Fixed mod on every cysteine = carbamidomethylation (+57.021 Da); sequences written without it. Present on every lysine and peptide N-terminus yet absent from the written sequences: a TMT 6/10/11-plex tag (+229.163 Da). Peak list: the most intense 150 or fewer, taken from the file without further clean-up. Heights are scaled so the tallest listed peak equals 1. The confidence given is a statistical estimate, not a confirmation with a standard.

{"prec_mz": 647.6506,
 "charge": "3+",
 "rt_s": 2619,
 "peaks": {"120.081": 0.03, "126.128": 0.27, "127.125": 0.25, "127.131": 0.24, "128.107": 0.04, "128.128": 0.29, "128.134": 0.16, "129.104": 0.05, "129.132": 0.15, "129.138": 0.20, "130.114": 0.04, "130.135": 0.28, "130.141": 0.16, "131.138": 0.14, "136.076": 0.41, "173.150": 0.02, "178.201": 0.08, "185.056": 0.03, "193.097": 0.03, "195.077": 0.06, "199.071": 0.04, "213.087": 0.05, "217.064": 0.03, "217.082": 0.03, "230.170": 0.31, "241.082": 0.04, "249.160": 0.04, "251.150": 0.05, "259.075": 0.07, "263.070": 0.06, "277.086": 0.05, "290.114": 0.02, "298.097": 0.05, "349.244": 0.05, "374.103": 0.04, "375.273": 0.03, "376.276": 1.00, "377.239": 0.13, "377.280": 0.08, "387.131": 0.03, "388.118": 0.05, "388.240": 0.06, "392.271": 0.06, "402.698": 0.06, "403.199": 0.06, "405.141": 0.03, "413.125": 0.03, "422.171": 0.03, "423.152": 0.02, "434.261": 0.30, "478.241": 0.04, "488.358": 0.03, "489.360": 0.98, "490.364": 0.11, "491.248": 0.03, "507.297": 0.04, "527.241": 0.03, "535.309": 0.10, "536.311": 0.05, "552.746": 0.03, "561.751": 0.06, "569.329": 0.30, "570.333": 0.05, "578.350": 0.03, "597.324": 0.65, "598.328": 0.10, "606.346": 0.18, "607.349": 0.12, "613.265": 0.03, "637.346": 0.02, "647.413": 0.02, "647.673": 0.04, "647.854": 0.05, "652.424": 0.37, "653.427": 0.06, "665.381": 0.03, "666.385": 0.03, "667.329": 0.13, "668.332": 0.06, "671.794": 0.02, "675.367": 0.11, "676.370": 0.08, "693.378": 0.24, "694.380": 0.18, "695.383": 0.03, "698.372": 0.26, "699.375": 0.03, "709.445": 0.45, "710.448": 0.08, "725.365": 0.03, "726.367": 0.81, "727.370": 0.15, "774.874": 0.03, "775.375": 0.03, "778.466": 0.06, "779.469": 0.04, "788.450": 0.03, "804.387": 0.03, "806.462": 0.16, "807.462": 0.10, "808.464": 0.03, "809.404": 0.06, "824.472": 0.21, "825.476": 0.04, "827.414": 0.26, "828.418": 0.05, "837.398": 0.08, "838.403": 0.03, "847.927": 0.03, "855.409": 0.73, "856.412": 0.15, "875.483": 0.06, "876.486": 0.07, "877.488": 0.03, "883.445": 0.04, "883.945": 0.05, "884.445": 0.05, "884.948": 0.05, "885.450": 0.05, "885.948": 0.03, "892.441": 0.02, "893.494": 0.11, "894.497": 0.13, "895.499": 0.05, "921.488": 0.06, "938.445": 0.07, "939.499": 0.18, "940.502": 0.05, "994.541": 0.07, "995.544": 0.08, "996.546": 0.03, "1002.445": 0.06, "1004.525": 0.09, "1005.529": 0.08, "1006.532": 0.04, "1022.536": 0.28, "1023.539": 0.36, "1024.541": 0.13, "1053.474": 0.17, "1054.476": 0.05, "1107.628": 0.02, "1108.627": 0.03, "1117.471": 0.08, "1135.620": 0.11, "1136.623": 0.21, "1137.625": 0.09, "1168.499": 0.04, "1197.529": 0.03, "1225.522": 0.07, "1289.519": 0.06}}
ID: FGYEEM[Oxidation]DN[Deamidated]GYLK 0.99
Precursor mass error: +1.1 ppm; Matched intensity: 67%; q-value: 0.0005; Observed mass: 1939.930 Da; Stretches of unproven order: none
Explained peaks: y1 at 376.276, y2 at 489.360, y3 at 652.424, y4 at 709.445, y5 at 824.472, y6 at 939.499, b1 at 377.239, b2 at 434.261, b3 at 597.324, b4 at 726.367, b5 at 855.409, b6 at 1002.445, b7 at 1117.471, b9 at 1289.519, y6-H2O at 921.488, y7-CH4SO at 1022.536, b5-H2O at 837.398, b6-CH4SO at 938.445, b7-CH4SO at 1053.474, b8-CH4SO at 1168.499, b9-CH4SO at 1225.522, a1 at 349.244, a3 at 569.329, a4 at 698.372, a5 at 827.414, internal EM[Oxidation]-H2O at 259.075, internal M[Oxidation]D at 263.070, internal EM[Oxidation] at 277.086, imm(F) at 120.081, imm(Y) at 136.076, intact tag at 230.170, reporter at 126.128, reporter at 127.125, reporter at 127.131, reporter at 128.128, reporter at 128.134, reporter at 129.132, reporter at 129.138, reporter at 130.135, reporter at 130.141, reporter at 131.138, y1 iso1 at 377.280, y2 iso1 at 490.364, a3 iso1 at 570.333, b3 iso1 at 598.328, y3 iso1 at 653.427, a4 iso1 at 699.375, y4 iso1 at 710.448, b4 iso1 at 727.370, y5 iso1 at 825.476, a5 iso1 at 828.418, b5-H2O iso1 at 838.403, b5 iso1 at 856.412, y6 iso1 at 940.502, b7-CH4SO iso1 at 1054.476

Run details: The sample comes from Mus musculus. Liver lysed in 8 M urea/TEAB, digested with LysC and trypsin, TMT 10-plex labelled, basic pH reverse-phase fractionation into 24 fractions, each run 2 h on Easy nLC 1200 with Orbitrap Fusion Lumos, HCD MS2. Enzyme used for proteolysis: trypsin. Spectra from Orbitrap Fusion Lumos, fragmentation method HCD.